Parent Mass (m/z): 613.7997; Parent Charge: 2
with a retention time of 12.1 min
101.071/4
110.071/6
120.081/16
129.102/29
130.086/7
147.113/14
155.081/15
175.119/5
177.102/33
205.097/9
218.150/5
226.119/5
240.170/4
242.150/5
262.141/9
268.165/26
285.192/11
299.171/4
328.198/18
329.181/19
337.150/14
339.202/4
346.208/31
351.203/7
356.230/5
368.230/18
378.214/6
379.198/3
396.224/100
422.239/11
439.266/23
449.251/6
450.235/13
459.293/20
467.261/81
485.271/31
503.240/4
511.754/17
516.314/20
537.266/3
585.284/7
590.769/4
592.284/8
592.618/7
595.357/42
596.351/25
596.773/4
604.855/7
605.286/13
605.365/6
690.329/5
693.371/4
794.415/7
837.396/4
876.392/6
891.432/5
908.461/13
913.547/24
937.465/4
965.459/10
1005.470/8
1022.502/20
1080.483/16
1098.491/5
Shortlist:
#1 GFNNTRFQDK (confidence 99%)
Modified residues: none; Molecular formula: C53H79N17O17; Monoisotopic mass: 1225.5840 Da; Precursor error: +0.7 ppm; Share of listed intensity explained: 29%; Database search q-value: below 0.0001; Taxon: Akkermansia muciniphila; Stretches of unproven order: none
Peak assignments: 101.071 Imm-Q, 120.081 Imm-F, 129.102 y1-18, 130.086 y1-17, 147.113 y1, 177.102 a2, 205.097 b2, 262.141 y2, 503.240 y8-17(2+), 511.754 y8(2+), 537.266 y4, 585.284 y9(2+), 605.286 precursor-17(2+), 690.329 b6, 693.371 y5, 794.415 y6, 837.396 b7, 891.432 y7-17, 908.461 y7, 937.465 a8, 965.459 b8, 1005.470 y8-17, 1022.502 y8, 1080.483 b9

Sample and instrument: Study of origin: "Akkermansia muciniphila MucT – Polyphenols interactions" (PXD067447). The biological source of the sample is Akkermansia muciniphila ATCC BAA-835. Digestion protease: trypsin. Instrument: Orbitrap Exploris 480, HCD.